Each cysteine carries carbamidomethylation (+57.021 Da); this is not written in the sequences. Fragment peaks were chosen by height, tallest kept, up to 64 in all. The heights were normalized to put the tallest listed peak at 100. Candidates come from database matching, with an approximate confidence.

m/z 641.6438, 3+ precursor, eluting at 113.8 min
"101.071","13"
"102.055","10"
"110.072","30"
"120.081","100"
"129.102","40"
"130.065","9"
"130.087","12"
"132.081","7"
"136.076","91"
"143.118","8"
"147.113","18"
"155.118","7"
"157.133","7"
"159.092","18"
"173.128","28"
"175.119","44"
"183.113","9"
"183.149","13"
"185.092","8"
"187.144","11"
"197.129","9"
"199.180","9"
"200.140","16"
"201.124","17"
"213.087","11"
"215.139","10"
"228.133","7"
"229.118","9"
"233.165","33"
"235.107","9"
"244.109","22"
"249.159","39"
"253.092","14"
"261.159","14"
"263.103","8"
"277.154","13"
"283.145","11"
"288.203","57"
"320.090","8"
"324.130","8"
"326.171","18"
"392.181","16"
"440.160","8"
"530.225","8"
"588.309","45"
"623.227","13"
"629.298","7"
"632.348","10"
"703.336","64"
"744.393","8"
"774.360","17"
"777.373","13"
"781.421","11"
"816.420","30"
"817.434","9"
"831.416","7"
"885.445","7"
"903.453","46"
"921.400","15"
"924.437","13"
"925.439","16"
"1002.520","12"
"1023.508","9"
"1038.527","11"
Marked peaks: 101.071 [Imm-Q], 136.076 [Imm-Y], 173.128 [internal SI-28], 175.119 [y1], 183.113 [internal SI-18], 185.092 [internal DP-28], 201.124 [internal SI], 213.087 [internal DP], 229.118 [internal LD], 249.159 [a2], 277.154 [b2], 288.203 [y2], 320.090 [internal DGM(+15.99)], 326.171 [internal DPL], 392.181 [b3], 530.225 [internal PLDGM(+15.99)], 588.309 [y5], 629.298 [internal PLDGM(+15.99)V], 703.336 [y6], 774.360 [b7], 816.420 [y7], 885.445 [y8-18], 903.453 [y8], 921.400 [b8], 1002.520 [y9]
Top hit: LYDPLDGM(+15.99)VSIDGQDIR
Probability: 99%
Formula: C82H131N21O30S | Matched intensity: 52% | Bond coverage: 10 of 16 | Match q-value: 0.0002 | Protein: ATP-dependent translocase ABCB1 (Abcb1a, P21447) | Position in protein: 439-455 | Organism: Mus musculus

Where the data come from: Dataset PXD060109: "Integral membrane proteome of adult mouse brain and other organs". Sample from Mus musculus. Sample details: genotype: wild type; material: intestine; extract: integral membrane fraction (carbonate-extracted); time: adult. Enzyme: trypsin.